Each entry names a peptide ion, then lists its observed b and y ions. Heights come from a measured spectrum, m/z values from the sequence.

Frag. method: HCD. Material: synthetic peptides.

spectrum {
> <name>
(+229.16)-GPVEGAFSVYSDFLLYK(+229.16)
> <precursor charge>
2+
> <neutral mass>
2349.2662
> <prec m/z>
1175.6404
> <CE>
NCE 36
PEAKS
* (287.192, 37) (b1)
* (376.276, 93) (y1)
* (384.244, 8) (b2)
* (483.313, 42) (b3)
* (539.339, 100) (y2)
* (612.355, 73) (b4)
* (652.423, 66) (y3)
* (669.377, 35) (b5)
* (740.414, 57) (b6)
* (765.507, 23) (y4)
* (887.482, 43) (b7)
* (912.576, 54) (y5)
* (974.514, 44) (b8)
* (1027.603, 14) (y6)
* (1073.583, 39) (b9)
* (1114.635, 20) (y7)
* (1236.646, 16) (b10)
* (1277.698, 18) (y8)
* (1323.678, 3) (b11)
* (1376.766, 4) (y9)
* (1438.705, 22) (b12)
* (1463.798, 9) (y10)
* (1585.774, 9) (b13)
* (1610.867, 4) (y11)
* (1698.858, 5) (b14)
* (1738.925, 4) (y13)
* (1811.942, 3) (b15)
}

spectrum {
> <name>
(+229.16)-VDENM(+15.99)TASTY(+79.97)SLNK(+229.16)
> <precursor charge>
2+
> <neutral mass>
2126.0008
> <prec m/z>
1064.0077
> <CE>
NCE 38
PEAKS
* (329.239, 44) (b1)
* (376.276, 64) (y1)
* (444.266, 100) (b2)
* (490.319, 50) (y2)
* (573.308, 32) (b3)
* (603.403, 19) (y3)
* (687.351, 33) (b4)
* (690.435, 25) (y4)
* (834.386, 5) (b5)
* (933.464, 11) (y5)
* (935.434, 5) (b6)
* (1006.471, 7) (b7)
* (1034.512, 11) (y6)
* (1093.503, 3) (b8)
* (1121.544, 17) (y7)
* (1192.581, 17) (y8)
* (1293.629, 8) (y9)
}

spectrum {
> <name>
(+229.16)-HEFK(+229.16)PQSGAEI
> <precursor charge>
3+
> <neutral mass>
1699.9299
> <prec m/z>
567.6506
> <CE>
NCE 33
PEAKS
* (132.102, 17) (y1)
* (261.145, 3) (y2)
* (322.174, 2) (b3 2+)
* (367.229, 4) (b1)
* (476.235, 1) (y5)
* (496.272, 7) (b2)
* (500.803, 100) (b4 2+)
* (549.329, 2) (b5 2+)
* (613.358, 27) (b6 2+)
* (643.340, 4) (b3)
* (656.874, 13) (b7 2+)
* (685.385, 37) (b8 2+)
* (701.346, 7) (y7)
* (720.904, 62) (b9 2+)
* (785.425, 57) (b10 2+)
* (1000.598, 1) (b4)
}

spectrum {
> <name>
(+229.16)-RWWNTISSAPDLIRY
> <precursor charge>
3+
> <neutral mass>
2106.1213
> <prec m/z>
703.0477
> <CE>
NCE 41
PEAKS
* (182.081, 2) (y1)
* (193.639, 12) (b1 2+)
* (286.679, 6) (b2 2+)
* (338.182, 15) (y2)
* (379.719, 9) (b3 2+)
* (386.271, 24) (b1)
* (388.719, 14) (y6 2+)
* (436.740, 44) (b4 2+)
* (451.266, 26) (y3)
* (487.264, 61) (b5 2+)
* (543.806, 26) (b6 2+)
* (564.350, 100) (y4)
* (572.351, 6) (b2)
* (587.322, 39) (b7 2+)
* (630.838, 35) (b8 2+)
* (666.357, 26) (b9 2+)
* (679.377, 24) (y5)
* (758.430, 5) (b3)
* (772.396, 58) (b11 2+)
* (776.430, 59) (y6)
* (828.938, 4) (b12 2+)
* (847.467, 18) (y7)
* (872.473, 12) (b4)
* (885.480, 2) (b13 2+)
* (934.499, 20) (y8)
* (973.521, 14) (b5)
* (1021.531, 55) (y9)
* (1086.605, 4) (b6)
* (1134.615, 10) (y10)
* (1173.637, 2) (b7)
* (1235.663, 4) (y11)
* (1260.669, 4) (b8)
* (1331.706, 1) (b9)
}

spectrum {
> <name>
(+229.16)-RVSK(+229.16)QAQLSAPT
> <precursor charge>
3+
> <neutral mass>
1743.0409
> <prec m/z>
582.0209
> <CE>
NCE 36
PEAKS
* (217.118, 100) (y2)
* (288.155, 5) (y3)
* (465.318, 1) (b4 2+)
* (529.348, 2) (b5 2+)
* (564.866, 2) (b6 2+)
* (628.896, 13) (b7 2+)
* (685.438, 9) (b8 2+)
* (728.954, 26) (b9 2+)
* (764.472, 13) (b10 2+)
}

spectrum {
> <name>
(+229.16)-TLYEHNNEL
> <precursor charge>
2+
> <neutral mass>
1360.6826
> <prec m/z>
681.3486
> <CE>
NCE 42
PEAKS
* (132.102, 2) (y1)
* (331.218, 29) (b1)
* (437.237, 35) (b5 2+)
* (444.302, 50) (b2)
* (494.258, 19) (b6 2+)
* (551.280, 4) (b7 2+)
* (607.365, 52) (b3)
* (736.408, 100) (b4)
* (873.467, 4) (b5)
}